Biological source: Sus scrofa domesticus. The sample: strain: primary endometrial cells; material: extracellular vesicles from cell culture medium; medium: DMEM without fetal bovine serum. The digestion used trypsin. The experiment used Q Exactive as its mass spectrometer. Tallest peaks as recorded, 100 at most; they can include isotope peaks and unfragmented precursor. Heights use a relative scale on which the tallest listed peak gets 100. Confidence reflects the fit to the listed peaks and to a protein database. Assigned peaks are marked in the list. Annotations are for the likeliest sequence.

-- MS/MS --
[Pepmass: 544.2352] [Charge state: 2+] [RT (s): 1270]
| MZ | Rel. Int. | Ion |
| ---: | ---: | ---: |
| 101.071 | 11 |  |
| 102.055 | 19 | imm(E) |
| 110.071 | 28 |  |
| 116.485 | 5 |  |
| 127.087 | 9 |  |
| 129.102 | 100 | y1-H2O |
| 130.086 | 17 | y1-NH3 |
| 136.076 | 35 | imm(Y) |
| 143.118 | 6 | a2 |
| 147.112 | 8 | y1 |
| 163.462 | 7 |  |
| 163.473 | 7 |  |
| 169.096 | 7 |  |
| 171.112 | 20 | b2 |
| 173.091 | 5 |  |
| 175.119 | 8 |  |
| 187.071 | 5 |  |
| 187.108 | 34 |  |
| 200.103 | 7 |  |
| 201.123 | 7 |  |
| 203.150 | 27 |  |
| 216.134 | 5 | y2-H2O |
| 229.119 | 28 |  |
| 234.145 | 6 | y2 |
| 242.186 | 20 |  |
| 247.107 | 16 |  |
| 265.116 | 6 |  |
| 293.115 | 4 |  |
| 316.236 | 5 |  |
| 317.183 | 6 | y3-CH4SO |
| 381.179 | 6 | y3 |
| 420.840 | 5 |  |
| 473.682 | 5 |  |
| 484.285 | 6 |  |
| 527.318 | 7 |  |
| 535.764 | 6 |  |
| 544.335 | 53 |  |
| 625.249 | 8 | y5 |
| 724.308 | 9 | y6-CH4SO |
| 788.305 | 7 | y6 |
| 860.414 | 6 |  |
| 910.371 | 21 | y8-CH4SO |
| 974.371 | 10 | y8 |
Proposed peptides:
- LGEYEDM(ox)SK (prob. 0.99)
Monoisotopic mass: 1086.4539 Da; Error: +1.8 ppm; Explained intensity: 46%; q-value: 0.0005; Protein match: Tubulin-folding cofactor B (TBCB, Q8HXL4); Position in protein: 95-103